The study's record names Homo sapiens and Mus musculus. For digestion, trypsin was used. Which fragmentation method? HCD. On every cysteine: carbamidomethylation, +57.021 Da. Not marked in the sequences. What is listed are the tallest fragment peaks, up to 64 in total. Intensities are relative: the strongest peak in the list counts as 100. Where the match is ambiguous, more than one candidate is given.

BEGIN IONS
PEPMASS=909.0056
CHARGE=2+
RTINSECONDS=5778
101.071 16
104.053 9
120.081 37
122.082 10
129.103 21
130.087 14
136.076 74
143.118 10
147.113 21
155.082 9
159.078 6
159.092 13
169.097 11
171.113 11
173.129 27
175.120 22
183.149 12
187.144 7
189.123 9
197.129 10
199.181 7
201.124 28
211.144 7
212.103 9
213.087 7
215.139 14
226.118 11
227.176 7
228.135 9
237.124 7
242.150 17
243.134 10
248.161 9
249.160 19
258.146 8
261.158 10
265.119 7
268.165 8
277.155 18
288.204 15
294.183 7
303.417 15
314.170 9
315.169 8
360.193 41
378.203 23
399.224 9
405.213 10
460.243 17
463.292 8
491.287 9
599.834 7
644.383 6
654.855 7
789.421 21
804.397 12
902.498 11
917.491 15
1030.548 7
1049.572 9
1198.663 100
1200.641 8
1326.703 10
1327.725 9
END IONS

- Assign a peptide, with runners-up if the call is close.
  1. LTYLQPALLCGLGELR, 0.99

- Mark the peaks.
  101.071 → immonium Q
136.076 → immonium Y
175.120 → y1+
187.144 → a2+
197.129 → b2-H2O+
215.139 → b2+
228.135 → int GLG
288.204 → y2+
360.193 → b3-H2O+
378.203 → b3+
405.213 → int YLQ
463.292 → a4+
491.287 → b4+
599.834 → y11++
654.855 → y12-H2O++
804.397 → y7+
917.491 → y8+
1198.663 → y11+

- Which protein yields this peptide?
  Insulin-like growth factor-binding protein complex acid labile subunit (Igfals, P70389, Mus musculus), residues 206 to 221 (shared; other genes: 1).

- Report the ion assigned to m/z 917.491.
  The ion y8+ gives the peak at m/z 917.491; it corresponds to the last 8 residues (LCGLGELR), charge 1+.

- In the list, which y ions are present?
  y1, y2, y7, y8 and y11.

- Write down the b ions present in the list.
  b2, b3 and b4.